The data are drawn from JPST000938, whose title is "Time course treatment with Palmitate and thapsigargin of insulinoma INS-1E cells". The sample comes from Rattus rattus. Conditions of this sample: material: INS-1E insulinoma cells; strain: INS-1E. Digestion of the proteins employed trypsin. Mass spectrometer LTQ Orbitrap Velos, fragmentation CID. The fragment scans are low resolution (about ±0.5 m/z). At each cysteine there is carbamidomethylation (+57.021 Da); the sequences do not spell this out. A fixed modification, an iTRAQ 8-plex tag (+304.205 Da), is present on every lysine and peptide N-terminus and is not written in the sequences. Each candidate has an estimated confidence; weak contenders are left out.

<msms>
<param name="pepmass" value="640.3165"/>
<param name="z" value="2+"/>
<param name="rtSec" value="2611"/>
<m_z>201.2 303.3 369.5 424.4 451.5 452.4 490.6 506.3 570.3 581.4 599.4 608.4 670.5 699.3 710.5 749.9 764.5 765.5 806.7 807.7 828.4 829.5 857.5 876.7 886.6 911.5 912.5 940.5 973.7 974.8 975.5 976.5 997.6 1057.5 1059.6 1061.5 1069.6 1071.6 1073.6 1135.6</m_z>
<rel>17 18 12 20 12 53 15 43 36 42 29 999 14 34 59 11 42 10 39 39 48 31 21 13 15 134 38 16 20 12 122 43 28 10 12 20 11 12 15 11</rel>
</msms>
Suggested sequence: FEEFM[Oxidation]TR, 0.90
Modifications: oxidation on M5
Calculated monoisotopic mass: 1278.6221 Da
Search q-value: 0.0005
Interpreted peaks: [(570.3, "y4"), (699.3, "y5"), (828.4, "y6"), (452.4, "b1"), (581.4, "b2"), (710.5, "b3"), (857.5, "b4"), (424.4, "a1")]